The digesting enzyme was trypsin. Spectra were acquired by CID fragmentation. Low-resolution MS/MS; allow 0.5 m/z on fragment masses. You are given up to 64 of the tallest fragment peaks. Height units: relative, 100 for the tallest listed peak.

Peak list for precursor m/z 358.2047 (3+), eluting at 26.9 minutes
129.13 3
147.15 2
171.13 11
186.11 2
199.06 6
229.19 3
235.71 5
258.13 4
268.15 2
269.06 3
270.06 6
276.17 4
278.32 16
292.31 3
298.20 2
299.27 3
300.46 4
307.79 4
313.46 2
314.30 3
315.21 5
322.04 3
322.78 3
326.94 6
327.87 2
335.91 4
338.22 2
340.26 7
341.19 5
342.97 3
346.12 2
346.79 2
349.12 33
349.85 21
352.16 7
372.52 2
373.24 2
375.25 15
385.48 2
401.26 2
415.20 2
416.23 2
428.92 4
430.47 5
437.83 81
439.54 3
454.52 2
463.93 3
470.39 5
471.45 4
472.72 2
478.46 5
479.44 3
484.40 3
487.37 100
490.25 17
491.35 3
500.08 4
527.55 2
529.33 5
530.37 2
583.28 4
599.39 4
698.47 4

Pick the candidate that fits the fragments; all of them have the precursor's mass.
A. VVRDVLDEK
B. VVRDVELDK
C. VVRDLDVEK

Best fit: C

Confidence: confident
Labelled peaks:
- y1, 147.15
- a2, 171.13
- y2, 276.17
- b6++, 349.85
- y3, 375.25
- y7++, 437.83
- b4, 470.39
- y8++, 487.37
- y4, 490.25
- y4 isotope, 491.35
- b5, 583.28
- b6, 698.47